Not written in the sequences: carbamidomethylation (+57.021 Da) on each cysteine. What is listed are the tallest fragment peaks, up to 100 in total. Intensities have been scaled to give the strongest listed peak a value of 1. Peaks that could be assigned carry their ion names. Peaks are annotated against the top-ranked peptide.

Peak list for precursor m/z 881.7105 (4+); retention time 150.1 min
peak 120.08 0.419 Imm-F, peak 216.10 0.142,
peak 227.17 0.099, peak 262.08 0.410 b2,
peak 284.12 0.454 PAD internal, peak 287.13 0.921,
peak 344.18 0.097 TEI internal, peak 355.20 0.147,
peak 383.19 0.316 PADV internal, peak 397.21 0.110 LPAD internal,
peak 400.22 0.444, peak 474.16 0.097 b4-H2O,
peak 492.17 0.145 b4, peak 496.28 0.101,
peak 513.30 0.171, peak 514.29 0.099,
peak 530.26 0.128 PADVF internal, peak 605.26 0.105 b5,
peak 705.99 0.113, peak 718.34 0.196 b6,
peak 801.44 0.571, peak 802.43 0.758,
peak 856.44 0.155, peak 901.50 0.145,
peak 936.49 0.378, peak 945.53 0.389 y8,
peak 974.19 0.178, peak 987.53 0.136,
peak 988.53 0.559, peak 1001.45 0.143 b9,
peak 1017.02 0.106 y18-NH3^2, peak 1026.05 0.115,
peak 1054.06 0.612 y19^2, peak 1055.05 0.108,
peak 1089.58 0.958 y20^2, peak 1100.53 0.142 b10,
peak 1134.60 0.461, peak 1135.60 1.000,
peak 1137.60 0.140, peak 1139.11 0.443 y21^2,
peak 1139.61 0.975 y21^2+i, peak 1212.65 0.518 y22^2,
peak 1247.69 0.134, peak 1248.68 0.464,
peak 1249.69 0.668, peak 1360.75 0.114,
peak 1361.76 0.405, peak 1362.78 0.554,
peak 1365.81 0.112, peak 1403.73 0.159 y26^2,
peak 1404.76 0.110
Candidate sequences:
#1 NM[+15.9949]TEILPADVFVAGCPPRPEAIIAGLEELKEK (0.90)
Modifications: oxidation on M2
Molecular formula: C156H255N39O49S2
Calculated monoisotopic mass: 3522.8102 Da
Bonds covered: 10 of 31
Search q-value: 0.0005
Precursor neutral mass: 3522.813 Da

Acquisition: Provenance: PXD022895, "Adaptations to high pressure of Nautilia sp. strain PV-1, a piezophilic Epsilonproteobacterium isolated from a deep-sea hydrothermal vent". Sample organism: Nautilia sp. PV-1. The sample: strain: PV-1; material: cells; genome: NZ_CP026530. The enzyme used for digestion was trypsin. MS/MS acquired on Q Exactive HF.